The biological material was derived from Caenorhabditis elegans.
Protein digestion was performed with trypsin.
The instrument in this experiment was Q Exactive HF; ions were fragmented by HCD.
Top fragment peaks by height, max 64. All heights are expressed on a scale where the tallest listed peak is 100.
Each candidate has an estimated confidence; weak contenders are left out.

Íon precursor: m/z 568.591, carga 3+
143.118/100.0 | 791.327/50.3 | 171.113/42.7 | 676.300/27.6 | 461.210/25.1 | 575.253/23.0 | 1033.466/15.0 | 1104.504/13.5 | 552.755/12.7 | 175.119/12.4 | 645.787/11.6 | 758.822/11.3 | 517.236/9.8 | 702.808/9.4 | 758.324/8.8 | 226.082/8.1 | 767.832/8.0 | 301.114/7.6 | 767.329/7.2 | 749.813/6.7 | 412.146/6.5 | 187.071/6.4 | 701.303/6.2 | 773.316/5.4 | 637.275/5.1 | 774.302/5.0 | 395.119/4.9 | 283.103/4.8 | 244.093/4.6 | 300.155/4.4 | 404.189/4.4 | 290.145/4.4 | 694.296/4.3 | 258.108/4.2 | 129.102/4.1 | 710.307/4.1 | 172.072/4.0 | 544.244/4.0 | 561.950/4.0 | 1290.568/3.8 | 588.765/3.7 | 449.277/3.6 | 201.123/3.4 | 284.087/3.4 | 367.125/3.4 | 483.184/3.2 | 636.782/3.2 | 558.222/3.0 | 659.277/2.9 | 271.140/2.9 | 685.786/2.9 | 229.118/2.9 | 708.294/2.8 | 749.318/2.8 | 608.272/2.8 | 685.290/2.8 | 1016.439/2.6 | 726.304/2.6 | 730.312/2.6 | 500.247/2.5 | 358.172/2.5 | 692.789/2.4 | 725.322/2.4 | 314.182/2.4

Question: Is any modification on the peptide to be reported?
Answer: Yes. To be listed: a diglycine remnant of ubiquitin on K8.

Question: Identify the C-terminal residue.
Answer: Arginine, R.

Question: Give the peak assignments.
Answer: 175.119 y1 | 290.145 y2 | 404.189 y3 | 461.210 y4 | 575.253 y5 | 676.300 y6 | 791.327 y7 | 1033.466 y8 | 517.236 y8^2 | 1104.504 y9 | 552.755 y9^2 | 1290.568 y11 | 645.787 y11^2 | 702.808 y12^2 | 767.329 y13^2 | 171.113 b2 | 300.155 b3 | 558.222 y5-NH3 | 659.277 y6-NH3 | 773.316 y7-H2O | 774.302 y7-NH3 | 1016.439 y8-NH3 | 544.244 y9-NH3^2 | 608.272 y10-H2O^2 | 636.782 y11-H2O^2 | 637.275 y11-NH3^2 | 694.296 y12-NH3^2 | 758.324 y13-H2O^2 | 758.822 y13-NH3^2 | 143.118 a2 | 172.072 int(NG) | 187.071 int(GE) | 201.123 int(VE-CO) | 226.082 int(EN-H2O) | 229.118 int(VE) | 244.093 int(EN) | 258.108 int(GEA) | 283.103 int(ENG-H2O) | 301.114 int(ENG) | 314.182 int(AK[GG]) | 358.172 int(K[GG]D) | 500.247 int(GEAK[GG]) | 767.832 y13^2 13C

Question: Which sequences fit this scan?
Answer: AVENGEAK[GG]DTNGNDR, 0.99

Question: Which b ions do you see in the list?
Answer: b2 and b3.

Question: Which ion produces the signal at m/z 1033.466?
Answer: The ion at m/z 1033.466 is y8, corresponding to the last 8 residues (KDTNGNDR), charge 1+.

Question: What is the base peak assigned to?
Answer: m/z: 143.118 | Ion: a2 | Description: the first 2 residues (AV), charge 1+, minus CO